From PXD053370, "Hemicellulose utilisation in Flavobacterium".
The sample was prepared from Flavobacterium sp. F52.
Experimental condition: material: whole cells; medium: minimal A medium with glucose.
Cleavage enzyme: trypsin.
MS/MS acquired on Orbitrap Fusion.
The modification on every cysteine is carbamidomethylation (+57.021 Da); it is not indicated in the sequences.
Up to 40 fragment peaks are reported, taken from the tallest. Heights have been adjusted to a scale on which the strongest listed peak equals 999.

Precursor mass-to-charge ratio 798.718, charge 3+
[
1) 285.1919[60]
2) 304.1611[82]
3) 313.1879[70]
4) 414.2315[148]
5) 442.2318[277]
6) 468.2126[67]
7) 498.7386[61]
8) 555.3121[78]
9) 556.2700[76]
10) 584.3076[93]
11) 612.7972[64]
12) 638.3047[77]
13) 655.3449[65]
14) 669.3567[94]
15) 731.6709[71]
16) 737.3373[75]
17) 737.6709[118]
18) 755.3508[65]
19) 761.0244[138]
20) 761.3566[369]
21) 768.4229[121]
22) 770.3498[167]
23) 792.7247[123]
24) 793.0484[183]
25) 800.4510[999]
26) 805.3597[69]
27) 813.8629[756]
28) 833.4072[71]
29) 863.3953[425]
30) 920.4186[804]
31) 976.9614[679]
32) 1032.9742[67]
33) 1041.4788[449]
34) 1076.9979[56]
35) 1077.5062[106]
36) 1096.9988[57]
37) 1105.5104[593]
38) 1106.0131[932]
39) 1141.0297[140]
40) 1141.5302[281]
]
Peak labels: 304.16 is y2+, 833.41 is y7+, 498.74 is y8++, 612.80 is y10++, 770.35 is y13++, 813.86 is y14++, 863.40 is y15++, 920.42 is y16++, 976.96 is y17++, 1041.48 is y18++, 1077.00 is y19++, 1105.51 is y20++, 1141.03 is y21++, 761.02 is y21+++, 313.19 is b4+, 442.23 is b5+, 555.31 is b6+, 669.36 is b7+, 768.42 is b8+, 805.36 is y14-NH3++, 1032.97 is y18-NH3++, 1097.00 is y20-NH3++, 285.19 is a4+, 414.23 is a5+, 793.05 is precursor-NH3+++, 761.36 is y21+++ isotope, 1077.51 is y19++ isotope, 1106.01 is y20++ isotope, 1141.53 is y21++ isotope
ID: IAGAELNVSAEDIDYSNKAEER (prob. 0.99)
Modified residues: none | Chemical formula: C100H160N28O40 | Share of listed intensity explained: 80% | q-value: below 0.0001 | Protein: Beta sliding clamp (dnaN, A0A1G5IXQ5)